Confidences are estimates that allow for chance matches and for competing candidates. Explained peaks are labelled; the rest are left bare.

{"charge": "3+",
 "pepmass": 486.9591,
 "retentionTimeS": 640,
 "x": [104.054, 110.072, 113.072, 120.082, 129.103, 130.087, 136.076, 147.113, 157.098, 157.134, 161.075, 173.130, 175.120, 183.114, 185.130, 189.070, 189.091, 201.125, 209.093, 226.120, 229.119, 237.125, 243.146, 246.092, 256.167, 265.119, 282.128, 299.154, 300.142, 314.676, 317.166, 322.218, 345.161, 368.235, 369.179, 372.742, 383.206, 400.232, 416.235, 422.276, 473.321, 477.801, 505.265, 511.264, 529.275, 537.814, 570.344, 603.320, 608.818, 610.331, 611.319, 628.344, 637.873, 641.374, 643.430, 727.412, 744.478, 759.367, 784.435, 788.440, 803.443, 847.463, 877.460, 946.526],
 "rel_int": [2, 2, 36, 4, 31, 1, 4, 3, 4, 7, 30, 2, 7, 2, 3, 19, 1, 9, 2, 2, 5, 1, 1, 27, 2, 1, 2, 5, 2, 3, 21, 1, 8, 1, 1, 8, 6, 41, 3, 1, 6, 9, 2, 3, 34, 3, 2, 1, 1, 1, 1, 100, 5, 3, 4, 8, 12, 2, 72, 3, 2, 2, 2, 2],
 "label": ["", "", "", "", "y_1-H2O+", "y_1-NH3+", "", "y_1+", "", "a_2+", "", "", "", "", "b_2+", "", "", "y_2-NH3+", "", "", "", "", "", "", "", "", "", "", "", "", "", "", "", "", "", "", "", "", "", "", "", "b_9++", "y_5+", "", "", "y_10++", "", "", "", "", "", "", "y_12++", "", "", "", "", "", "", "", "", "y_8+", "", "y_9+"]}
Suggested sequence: ALTVKVDKVSEAAK [0.90]
Mods: none
Elemental formula: C64H115N17O21
Calculated mass: 1457.8453 Da
Precursor mass error: +6.9 ppm
Intensity explained: 13%
Bond coverage: 6 of 13
Protein: Large ribosomal subunit protein uL15 (rplO, A0A8S0X3J8)
Protein's organism: Acididesulfobacillus acetoxydans
Residues the ladder does not order: A1-L2, T3-V4, D7-V9, S10-A13
Likely co-fragmented peptide: GMGVVEPQR, 2+, precursor 486.75. Ions: 175.12 = y_1+, 189.07 = b_2+, 246.09 = b_3+, 345.16 = b_4+, 400.23 = y_3+, 529.28 = y_4+, 628.34 = y_5+, 727.41 = y_6+, 784.44 = y_7+

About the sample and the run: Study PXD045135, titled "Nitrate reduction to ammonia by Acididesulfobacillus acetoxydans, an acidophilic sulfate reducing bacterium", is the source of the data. Species: Acididesulfobacillus acetoxydans. Digestion protease: trypsin. Acquired on Orbitrap Exploris 480 with HCD.